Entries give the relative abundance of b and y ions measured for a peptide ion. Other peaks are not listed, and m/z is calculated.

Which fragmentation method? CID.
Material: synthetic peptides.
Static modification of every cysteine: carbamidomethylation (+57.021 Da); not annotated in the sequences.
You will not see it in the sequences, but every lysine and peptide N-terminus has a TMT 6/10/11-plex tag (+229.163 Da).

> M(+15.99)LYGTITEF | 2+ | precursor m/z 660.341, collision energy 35
295.129/0.09 "y2"
377.206/0.09 "b1"
396.177/0.36 "y3"
490.290/0.14 "b2"
509.261/0.09 "y4"
610.308/0.09 "y5"
653.353/0.14 "b3"
710.374/0.05 "b4"
811.422/0.23 "b5"
830.393/0.05 "y7"
924.506/1.00 "b6"
943.477/0.05 "y8"
1025.554/0.32 "b7"
1154.596/0.09 "b8"

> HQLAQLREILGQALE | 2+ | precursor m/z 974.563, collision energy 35
367.229/0.07 "b1"
495.288/0.12 "b2"
517.262/0.02 "y5"
538.830/0.04 "b7^2+"
603.351/0.08 "b8^2+"
608.372/0.10 "b3"
630.346/0.02 "y6"
659.893/0.12 "b9^2+"
679.409/0.08 "b4"
716.435/0.26 "b10^2+"
727.422/0.02 "y13^2+"
743.430/0.04 "y7"
744.946/0.15 "b11^2+"
791.452/0.02 "y14^2+"
807.467/0.12 "b5"
808.975/0.95 "b12^2+"
844.494/1.00 "b13^2+"
872.472/0.02 "y8"
901.036/0.54 "b14^2+"
920.552/0.09 "b6"
1028.573/0.08 "y9"
1076.653/0.04 "b7"
1141.658/0.07 "y10"
1205.695/0.04 "b8"
1269.716/0.06 "y11"
1318.779/0.08 "b9"
1340.753/0.15 "y12"
1431.863/0.11 "b10"
1453.837/0.12 "y13"
1488.885/0.04 "b11"
1581.896/0.11 "y14"
1616.943/0.01 "b12"

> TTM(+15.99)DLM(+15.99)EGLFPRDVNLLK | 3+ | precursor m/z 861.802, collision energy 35
376.276/0.33 "y1"
694.328/0.67 "b4"
750.959/1.00 "y11^2+"
815.555/0.67 "y5"
945.540/1.00 "y14^2+"

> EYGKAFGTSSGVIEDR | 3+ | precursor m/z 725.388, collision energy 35
290.146/0.15 "y2"
344.685/0.03 "y6^2+"
359.213/0.08 "b1"
419.188/0.02 "y3"
468.781/0.11 "b4^2+"
482.241/0.02 "y9^2+"
504.300/0.16 "b5^2+"
510.751/0.02 "y10^2+"
522.276/0.08 "b2"
532.273/0.05 "y4"
577.834/0.26 "b6^2+"
584.286/0.03 "y11^2+"
606.345/0.10 "b7^2+"
619.804/0.05 "y12^2+"
631.341/0.07 "y5"
656.869/0.16 "b8^2+"
688.362/0.18 "y6"
700.385/0.16 "b9^2+"
743.901/0.13 "b10^2+"
772.411/0.30 "b11^2+"
775.394/0.08 "y7"
798.433/0.03 "y13^2+"
821.946/0.41 "b12^2+"
826.944/0.13 "y14^2+"
862.427/0.11 "y8"
878.488/0.23 "b13^2+"
908.476/0.26 "y15^2+"
936.555/0.03 "b4"
943.009/0.72 "b14^2+"
963.474/0.10 "y9"
1000.522/1.00 "b15^2+"
1007.593/0.25 "b5"
1020.496/0.10 "y10"
1154.661/0.02 "b6"
1167.564/0.07 "y11"
1238.601/0.05 "y12"
1642.884/0.02 "b12"

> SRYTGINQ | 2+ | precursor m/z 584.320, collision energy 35
261.119/0.08 "y2"
317.202/0.01 "b1"
369.211/0.02 "b4^2+"
374.203/0.01 "y3"
397.722/0.04 "b5^2+"
431.225/0.05 "y4"
454.264/0.12 "b6^2+"
473.303/0.05 "b2"
511.285/1.00 "b7^2+"
532.273/0.04 "y5"
636.367/0.03 "b3"
695.336/0.02 "y6"
737.414/0.02 "b4"
794.436/0.03 "b5"
851.437/0.02 "y7"
907.520/0.13 "b6"
1021.563/0.12 "b7"

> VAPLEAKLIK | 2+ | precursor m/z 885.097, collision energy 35
329.239/0.27 "b1"
376.276/0.36 "y1"
400.276/0.54 "b2"
489.360/0.15 "y2"
497.328/0.02 "b3"
515.873/0.14 "y5^2+"
580.394/0.04 "y6^2+"
584.379/0.13 "b7^2+"
602.444/0.14 "y3"
610.413/0.08 "b4"
636.936/0.02 "y7^2+"
640.921/0.18 "b8^2+"
685.463/0.69 "y8^2+"
697.463/0.35 "b9^2+"
720.981/0.87 "y9^2+"
739.455/0.27 "b5"
810.492/0.10 "b6"
959.702/0.11 "y4"
1030.739/0.29 "y5"
1159.781/0.15 "y6"
1167.750/0.14 "b7"
1272.865/0.04 "y7"
1280.834/0.17 "b8"
1369.918/1.00 "y8"
1393.918/0.44 "b9"
1440.955/0.58 "y9"